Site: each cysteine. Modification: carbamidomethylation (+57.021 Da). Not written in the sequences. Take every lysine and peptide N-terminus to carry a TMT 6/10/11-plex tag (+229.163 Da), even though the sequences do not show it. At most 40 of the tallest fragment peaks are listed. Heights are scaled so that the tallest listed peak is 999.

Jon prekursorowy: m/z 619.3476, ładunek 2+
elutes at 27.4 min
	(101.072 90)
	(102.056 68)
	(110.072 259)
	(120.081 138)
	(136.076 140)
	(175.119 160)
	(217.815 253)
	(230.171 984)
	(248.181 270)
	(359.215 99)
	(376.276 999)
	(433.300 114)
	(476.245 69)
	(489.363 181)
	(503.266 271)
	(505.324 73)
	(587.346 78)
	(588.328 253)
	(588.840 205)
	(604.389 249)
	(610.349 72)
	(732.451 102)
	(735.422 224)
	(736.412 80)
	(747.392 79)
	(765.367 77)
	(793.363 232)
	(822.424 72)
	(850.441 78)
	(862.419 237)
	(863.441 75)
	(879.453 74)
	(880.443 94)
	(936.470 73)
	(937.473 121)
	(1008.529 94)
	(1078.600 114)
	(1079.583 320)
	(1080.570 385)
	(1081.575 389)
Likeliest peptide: ASDMIDK (0.99)
Modifications: only the fixed ones; Elemental formula: C47[13C]8H94N10[15N]2O17S; Monoisotopic mass: 1236.6790 Da; Cleavages seen: 6 of 6; Termini: one end was not made by the enzyme; Order not fixed by the main ion series: none
Peak annotations:
230.171: tag ion
359.215: y4-H2O++
376.276: y1
503.266: b3
604.389: y3
610.349: parent-H2O++
735.422: y4
747.392: b5
850.441: y5
862.419: b6
937.473: y6

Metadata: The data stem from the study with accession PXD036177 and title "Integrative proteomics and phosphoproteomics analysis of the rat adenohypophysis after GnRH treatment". The sample under study is from Rattus norvegicus. Experimental condition: material: adenohypophysis; multiplexed conditions: negative control and GnRH (gonadorelin) treated. The digest was prepared with trypsin. Instrument = Q Exactive HF; fragmentation = HCD.